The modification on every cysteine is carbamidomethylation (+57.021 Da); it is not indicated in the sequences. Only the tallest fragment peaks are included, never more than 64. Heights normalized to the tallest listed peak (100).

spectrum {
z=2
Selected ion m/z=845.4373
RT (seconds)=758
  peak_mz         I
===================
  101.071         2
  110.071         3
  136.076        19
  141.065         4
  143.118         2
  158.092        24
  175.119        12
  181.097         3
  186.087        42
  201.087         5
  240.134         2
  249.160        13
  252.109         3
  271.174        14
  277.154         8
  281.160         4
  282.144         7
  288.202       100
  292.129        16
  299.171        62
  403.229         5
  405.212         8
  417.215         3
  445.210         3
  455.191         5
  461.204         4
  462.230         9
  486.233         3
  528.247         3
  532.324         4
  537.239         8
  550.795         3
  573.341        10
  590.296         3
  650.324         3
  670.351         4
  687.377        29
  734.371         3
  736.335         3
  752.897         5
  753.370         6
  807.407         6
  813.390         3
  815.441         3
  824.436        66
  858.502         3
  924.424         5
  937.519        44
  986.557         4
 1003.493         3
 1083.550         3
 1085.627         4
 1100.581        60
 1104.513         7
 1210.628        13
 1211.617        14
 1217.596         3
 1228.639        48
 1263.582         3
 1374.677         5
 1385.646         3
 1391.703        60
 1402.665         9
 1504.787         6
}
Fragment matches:
m/z 101.071: Q immonium
m/z 110.071: H immonium
m/z 136.076: Y immonium
m/z 158.092: a2
m/z 175.119: y1
m/z 186.087: b2
m/z 249.160: LY-CO internal
m/z 252.109: HN internal
m/z 271.174: a3
m/z 277.154: LY internal
m/z 281.160: b3-H2O
m/z 282.144: b3-NH3
m/z 288.202: y2
m/z 292.129: YQ internal
m/z 299.171: b3
m/z 403.229: y3
m/z 405.212: LYQ internal
m/z 445.210: b4-NH3
m/z 455.191: YQY internal
m/z 462.230: b4
m/z 550.795: y9 2+
m/z 590.296: b5
m/z 670.351: y6-NH3
m/z 687.377: y6
m/z 736.335: b6-NH3
m/z 752.897: y12 2+
m/z 807.407: y7-NH3
m/z 824.436: y7
m/z 937.519: y8
m/z 1003.493: b8
m/z 1083.550: y9-NH3
m/z 1100.581: y9
m/z 1210.628: y10-H2O
m/z 1211.617: y10-NH3
m/z 1228.639: y10
m/z 1374.677: y11-NH3
m/z 1385.646: b12-NH3
m/z 1391.703: y11
m/z 1402.665: b12
m/z 1504.787: y12
ID: NALYQYLHNGLDLR
ID confidence: firm
Matched intensity: 88%; Backbone bonds with an ion: 10 of 13; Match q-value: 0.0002; Observed mass: 1688.860 Da; Residues whose order the peaks leave open: N1-A2, N9-L11

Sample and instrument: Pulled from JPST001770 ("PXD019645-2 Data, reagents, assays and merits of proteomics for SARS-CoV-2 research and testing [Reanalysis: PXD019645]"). Protease used: trypsin. Spectrometer: Orbitrap Fusion Lumos.